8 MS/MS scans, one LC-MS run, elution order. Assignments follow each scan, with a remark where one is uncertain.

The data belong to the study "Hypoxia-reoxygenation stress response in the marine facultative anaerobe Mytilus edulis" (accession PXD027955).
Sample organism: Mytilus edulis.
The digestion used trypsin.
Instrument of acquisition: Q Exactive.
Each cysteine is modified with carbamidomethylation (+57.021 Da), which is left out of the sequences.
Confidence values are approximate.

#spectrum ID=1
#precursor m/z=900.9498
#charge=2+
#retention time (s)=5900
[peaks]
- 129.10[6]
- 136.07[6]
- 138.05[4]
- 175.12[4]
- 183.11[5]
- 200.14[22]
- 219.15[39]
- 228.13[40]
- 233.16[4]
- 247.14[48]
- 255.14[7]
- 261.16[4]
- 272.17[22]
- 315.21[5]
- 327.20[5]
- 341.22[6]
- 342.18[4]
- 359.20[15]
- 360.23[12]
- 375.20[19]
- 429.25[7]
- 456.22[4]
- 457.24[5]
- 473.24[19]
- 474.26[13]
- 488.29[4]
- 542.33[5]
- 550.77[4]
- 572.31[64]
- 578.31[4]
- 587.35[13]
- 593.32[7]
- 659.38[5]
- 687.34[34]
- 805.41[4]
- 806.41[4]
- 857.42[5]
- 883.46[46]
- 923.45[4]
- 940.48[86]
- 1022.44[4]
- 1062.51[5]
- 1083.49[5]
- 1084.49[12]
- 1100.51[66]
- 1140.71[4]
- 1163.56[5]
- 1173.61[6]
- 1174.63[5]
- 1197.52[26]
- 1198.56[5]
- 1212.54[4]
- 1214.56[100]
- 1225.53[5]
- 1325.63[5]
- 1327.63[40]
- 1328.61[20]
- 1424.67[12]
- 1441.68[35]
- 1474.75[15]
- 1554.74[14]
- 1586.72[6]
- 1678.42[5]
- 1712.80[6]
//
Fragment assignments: 175.12: y(1) | 200.14: internal-LN-CO | 219.15: a(2) | 228.13: internal-LN | 233.16: internal-FL-CO | 247.14: b(2) | 255.14: y(2)-NH3 | 261.16: internal-FL | 272.17: y(2) | 341.22: internal-LNL | 342.18: y(3)-NH3 | 359.20: y(3) | 360.23: b(3) | 375.20: internal-FLN | 456.22: y(4)-NH3 | 457.24: b(4)-NH3 | 473.24: y(4) | 474.26: b(4) | 488.29: internal-FLNL | 572.31: y(5) | 587.35: b(5) | 687.34: y(6) | 883.46: y(8) | 923.45: y(9)-NH3 | 940.48: y(9) | 1083.49: y(10)-NH3 | 1100.51: y(10) | 1197.52: y(11)-NH3 | 1214.56: y(11) | 1327.63: y(12) | 1424.67: y(13)-NH3 | 1441.68: y(13) | 1554.74: y(14)
Possible peptides: {"VFLNLNCGPVDVNSPR": 0.99}

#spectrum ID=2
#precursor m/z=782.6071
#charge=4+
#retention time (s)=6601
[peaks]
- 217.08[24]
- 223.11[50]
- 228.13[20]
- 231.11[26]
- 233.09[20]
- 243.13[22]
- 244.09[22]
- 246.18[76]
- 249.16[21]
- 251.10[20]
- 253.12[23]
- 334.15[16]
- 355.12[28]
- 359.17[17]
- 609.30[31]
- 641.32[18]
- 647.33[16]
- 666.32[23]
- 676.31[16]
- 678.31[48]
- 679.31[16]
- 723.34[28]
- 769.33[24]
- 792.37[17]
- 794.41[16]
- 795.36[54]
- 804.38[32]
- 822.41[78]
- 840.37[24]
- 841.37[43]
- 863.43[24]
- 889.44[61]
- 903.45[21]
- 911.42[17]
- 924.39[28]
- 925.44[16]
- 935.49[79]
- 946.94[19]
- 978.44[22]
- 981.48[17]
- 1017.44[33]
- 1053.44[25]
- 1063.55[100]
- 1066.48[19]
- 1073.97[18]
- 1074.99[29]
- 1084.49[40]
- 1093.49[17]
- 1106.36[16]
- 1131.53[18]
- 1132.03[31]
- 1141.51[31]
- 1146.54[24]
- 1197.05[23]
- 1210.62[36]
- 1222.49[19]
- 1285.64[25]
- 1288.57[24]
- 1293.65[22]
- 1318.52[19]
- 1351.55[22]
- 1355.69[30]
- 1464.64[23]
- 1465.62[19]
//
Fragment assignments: 223.11: a(2) | 233.09: b(2)-H2O | 246.18: y(2) | 251.10: b(2) | 678.31: y(6) | 841.37: y(7) | 978.44: b(8) | 1066.48: b(18)-NH3^2+ | 1074.99: b(18)^2+ | 1131.53: y(19)^2+ | 1132.03: y(19)^2+ 13C | 1222.49: y(10) | 1288.57: b(11)-H2O | 1351.55: y(11) | 1464.64: y(12)
Possible peptides: {"YSEENLEIEQAKEVLEEDHYGMEDVK isolated at M+1": 0.80, "YSEEN(deam)LEIEQAKEVLEEDHYGMEDVK": 0.05}
Deamidation and a 13C precursor both add about 1 Da.

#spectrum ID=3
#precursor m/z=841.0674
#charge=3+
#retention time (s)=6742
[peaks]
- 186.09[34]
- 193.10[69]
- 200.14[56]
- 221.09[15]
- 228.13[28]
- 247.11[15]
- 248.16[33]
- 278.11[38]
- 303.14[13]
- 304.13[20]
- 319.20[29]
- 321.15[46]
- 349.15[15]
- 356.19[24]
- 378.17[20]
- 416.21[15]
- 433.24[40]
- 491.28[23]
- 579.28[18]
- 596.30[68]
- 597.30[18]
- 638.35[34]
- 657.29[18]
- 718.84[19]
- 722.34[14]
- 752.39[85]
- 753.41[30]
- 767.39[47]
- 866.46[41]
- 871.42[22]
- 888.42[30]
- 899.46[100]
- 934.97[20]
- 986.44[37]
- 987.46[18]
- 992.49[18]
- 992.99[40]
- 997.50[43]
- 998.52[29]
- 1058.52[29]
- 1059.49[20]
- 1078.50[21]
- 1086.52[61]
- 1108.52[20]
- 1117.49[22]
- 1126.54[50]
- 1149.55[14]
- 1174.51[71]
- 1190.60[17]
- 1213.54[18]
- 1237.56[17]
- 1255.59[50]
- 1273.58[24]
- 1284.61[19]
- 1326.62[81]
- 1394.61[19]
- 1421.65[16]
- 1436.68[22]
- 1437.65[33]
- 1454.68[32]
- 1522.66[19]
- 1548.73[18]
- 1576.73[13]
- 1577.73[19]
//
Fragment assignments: 186.09: b(3) | 248.16: y(2) | 278.11: internal-GYG | 319.20: y(3) | 321.15: a(4) | 349.15: b(4) | 416.21: y(4)-NH3 | 433.24: y(4) | 579.28: y(5)-NH3 | 596.30: y(5) | 752.39: y(7) | 899.46: y(8) | 934.97: y(17)^2+ | 992.49: y(18)^2+ | 992.99: y(18)^2+ 13C | 998.52: y(9) | 1086.52: y(20)^2+ | 1284.61: y(12) | 1522.66: b(15)
Possible peptides: {"GAGYGMDTIRVDGNDVFGVYNATK isolated at M+1": 0.99}

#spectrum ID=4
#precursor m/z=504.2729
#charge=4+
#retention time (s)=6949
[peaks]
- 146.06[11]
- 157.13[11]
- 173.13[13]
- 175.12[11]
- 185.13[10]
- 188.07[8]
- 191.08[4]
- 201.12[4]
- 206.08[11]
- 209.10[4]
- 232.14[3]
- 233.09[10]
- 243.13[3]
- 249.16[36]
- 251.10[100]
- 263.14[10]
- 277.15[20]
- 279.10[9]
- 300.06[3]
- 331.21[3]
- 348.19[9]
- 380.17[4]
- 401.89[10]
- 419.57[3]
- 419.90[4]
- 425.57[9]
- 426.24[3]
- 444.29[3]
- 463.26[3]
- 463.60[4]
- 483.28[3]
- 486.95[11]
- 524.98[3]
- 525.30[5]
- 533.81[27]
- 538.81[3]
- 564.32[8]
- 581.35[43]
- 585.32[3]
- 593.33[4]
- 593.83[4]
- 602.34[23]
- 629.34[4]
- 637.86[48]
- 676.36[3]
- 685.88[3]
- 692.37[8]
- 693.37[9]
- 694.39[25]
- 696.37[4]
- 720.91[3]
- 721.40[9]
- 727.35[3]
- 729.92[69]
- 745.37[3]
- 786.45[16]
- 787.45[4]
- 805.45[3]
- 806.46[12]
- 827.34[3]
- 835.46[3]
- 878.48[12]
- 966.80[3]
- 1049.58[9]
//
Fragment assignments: 157.13: internal-LA-CO | 175.12: y(1) | 185.13: internal-LA | 209.10: internal-AH | 232.14: y(2) | 249.16: internal-YL-CO | 251.10: a(2) | 277.15: internal-YL | 279.10: b(2) | 331.21: y(3) | 348.19: internal-YLA | 401.89: y(10)^3+ | 425.57: y(11)^3+ | 444.29: y(4) | 463.26: y(12)^3+ | 463.60: y(12)^3+ 13C | 483.28: y(8)^2+ | 486.95: y(13)^3+ | 525.30: y(9)-NH3^2+ | 533.81: y(9)^2+ | 564.32: y(5)-NH3 | 581.35: y(5) | 593.33: y(10)-H2O^2+ | 593.83: y(10)-NH3^2+ | 602.34: y(10)^2+ | 629.34: y(11)-NH3^2+ | 637.86: y(11)^2+ | 685.88: y(12)-NH3^2+ | 694.39: y(12)^2+ | 696.37: y(6) | 720.91: y(13)-H2O^2+ | 721.40: y(13)-NH3^2+ | 729.92: y(13)^2+ | 786.45: y(14)^2+ | 835.46: y(7)-NH3 | 1049.58: y(9)-NH3
Possible peptides: {"DYYLALAHTIRDHLVGR isolated at M+1": 0.99}

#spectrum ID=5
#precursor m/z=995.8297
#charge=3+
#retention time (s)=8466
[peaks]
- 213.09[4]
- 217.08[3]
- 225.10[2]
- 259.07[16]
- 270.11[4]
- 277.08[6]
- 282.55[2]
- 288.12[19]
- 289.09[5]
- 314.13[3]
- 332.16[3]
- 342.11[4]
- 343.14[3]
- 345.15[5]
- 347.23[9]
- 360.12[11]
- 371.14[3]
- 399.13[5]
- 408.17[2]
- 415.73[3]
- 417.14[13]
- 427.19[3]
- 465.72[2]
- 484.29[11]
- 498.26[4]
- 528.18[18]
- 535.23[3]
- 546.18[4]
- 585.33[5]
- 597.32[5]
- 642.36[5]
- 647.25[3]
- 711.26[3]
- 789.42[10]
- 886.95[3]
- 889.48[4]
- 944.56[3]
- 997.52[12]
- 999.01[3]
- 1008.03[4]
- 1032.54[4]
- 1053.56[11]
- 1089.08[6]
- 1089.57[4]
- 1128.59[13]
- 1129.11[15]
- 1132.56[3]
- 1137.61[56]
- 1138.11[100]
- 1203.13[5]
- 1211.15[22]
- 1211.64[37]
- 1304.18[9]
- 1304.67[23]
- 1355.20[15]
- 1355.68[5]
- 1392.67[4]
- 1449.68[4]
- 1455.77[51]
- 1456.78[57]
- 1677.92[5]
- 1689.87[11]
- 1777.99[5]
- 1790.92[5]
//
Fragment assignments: 213.09: b(2)-CH4SO | 259.07: b(2)-H2O | 270.11: internal-TGE-H2O | 277.08: b(2) | 288.12: internal-TGE | 314.13: b(3)-CH4SO | 347.23: y(3) | 360.12: b(3)-H2O | 417.14: b(4)-H2O | 484.29: y(4) | 498.26: internal-PALSE | 546.18: b(5)-H2O | 585.33: y(5) | 597.32: internal-PALSEV | 711.26: b(6) | 944.56: y(8) | 1053.56: y(18)^2+ | 1089.08: y(19)^2+ | 1128.59: y(20)-H2O^2+ | 1129.11: y(20)-NH3^2+ | 1137.61: y(20)^2+ | 1138.11: y(20)^2+ 13C | 1211.15: y(21)^2+ | 1304.18: y(23)^2+ | 1677.92: y(14)
Possible peptides: {"EM(ox)TGEFPALSEVFVSERDVFLTHSLK isolated at M+1": 0.90}

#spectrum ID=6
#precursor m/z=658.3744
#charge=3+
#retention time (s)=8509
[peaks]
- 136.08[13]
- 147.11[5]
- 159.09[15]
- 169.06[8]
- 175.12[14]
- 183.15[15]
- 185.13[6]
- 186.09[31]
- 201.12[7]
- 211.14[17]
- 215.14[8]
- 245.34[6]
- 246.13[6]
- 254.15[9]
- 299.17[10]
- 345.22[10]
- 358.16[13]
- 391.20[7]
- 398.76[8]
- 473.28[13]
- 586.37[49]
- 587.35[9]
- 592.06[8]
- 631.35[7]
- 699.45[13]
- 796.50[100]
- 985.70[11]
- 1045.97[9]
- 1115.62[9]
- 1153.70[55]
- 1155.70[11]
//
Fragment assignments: 169.06: b(2)-NH3 | 175.12: y(1) | 183.15: internal-IP-CO | 186.09: b(2) | 211.14: internal-IP | 299.17: b(3) | 345.22: y(3) | 398.76: y(7)^2+ | 473.28: y(4) | 586.37: y(5) | 699.45: y(6) | 796.50: y(7) | 1153.70: y(10)
Possible peptides: {"ANIEDFKPFIPLIQGLR isolated at M+2": 0.99}

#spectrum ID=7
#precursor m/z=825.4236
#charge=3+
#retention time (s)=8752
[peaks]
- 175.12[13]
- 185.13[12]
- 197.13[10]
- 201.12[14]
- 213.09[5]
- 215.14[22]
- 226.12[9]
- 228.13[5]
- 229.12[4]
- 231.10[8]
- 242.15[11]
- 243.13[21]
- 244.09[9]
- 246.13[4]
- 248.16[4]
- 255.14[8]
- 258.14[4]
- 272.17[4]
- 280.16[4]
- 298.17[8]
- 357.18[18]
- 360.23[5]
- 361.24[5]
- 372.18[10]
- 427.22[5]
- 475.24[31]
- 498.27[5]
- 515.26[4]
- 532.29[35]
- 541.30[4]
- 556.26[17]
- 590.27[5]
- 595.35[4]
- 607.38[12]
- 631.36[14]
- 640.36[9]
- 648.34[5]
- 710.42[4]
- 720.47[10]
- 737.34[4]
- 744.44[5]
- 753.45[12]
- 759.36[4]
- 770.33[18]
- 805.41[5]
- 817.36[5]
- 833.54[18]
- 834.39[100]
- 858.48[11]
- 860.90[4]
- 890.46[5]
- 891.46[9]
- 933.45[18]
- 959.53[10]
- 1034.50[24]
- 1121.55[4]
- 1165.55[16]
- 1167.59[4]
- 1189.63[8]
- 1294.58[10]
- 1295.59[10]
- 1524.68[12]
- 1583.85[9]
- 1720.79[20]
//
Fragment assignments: 175.12: y(1) | 185.13: b(2) | 280.16: internal-PVT-H2O | 298.17: internal-PVT | 357.18: internal-LQD | 427.22: internal-PVTE | 475.24: y(3) | 541.30: b(5) | 556.26: internal-PVTEE | 590.27: y(4) | 737.34: y(5) | 753.45: b(7) | 817.36: y(6)-NH3 | 834.39: y(6) | 860.90: y(14)^2+ | 933.45: y(7) | 1034.50: y(8) | 1165.55: y(9) | 1294.58: y(10) | 1295.59: y(10) 13C | 1524.68: y(12) | 1720.79: y(14)
Possible peptides: {"LALQDLVPVTEEMTVPFDYHR isolated at M+1": 0.99}

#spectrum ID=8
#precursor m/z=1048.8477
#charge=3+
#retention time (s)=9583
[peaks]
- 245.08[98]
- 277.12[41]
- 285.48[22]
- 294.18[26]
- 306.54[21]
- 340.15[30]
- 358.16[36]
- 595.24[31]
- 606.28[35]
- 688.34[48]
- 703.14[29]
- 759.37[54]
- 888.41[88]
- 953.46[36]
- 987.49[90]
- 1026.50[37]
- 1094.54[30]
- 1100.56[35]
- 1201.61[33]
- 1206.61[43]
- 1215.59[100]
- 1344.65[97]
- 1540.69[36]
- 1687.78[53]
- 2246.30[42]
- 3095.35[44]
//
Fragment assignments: 245.08: b(2) | 294.18: y(2) | 340.15: b(3)-H2O | 358.16: b(3) | 606.28: b(10)-H2O^2+ | 688.34: y(5) | 759.37: y(6) | 888.41: y(7) | 987.49: y(8) | 1026.50: y(17)^2+ | 1100.56: y(9) | 1215.59: y(10) | 1687.78: b(14)
Possible peptides: {"EDLLDM(ox)FIVHSIEEIQDLVEAHEQFK isolated at M+1": 0.90}